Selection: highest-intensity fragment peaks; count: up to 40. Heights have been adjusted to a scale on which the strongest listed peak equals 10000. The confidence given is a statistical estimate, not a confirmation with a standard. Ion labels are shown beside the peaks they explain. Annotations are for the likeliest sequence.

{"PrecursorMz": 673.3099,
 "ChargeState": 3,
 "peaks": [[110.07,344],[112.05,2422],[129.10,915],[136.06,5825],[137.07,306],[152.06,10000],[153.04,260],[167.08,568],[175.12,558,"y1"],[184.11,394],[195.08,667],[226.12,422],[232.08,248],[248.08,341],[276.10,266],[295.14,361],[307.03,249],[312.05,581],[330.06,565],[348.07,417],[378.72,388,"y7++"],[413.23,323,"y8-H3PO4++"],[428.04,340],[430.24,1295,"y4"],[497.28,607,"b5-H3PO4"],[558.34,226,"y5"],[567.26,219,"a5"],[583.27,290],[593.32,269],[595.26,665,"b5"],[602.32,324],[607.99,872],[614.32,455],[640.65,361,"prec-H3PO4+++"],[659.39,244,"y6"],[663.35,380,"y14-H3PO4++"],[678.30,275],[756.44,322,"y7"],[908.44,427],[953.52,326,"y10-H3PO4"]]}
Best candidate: RTS[Phospho]AVPSSTGAS[Phospho]PTKPSAR, possible, 55%; alternatively RT[Phospho]SAVPSSTGAS[Phospho]PTKPSAR, unlikely, 30%
Precursor neutral mass: 2016.908 Da

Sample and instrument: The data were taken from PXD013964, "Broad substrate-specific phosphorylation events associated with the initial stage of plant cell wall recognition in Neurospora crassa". This sample is of Neurospora crassa origin. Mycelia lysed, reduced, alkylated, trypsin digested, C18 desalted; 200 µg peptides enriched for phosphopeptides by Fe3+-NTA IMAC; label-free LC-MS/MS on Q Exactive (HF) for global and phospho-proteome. Conditions of this sample: strain: FGSC 2489; genotype: wild type; medium: Vogel's salts, pre-grown on 2% sucrose; treatment: D-glucose; dose: 2 mM; time: 2 minute; extract: IMAC phosphopeptide enrichment. The proteins had been digested by trypsin.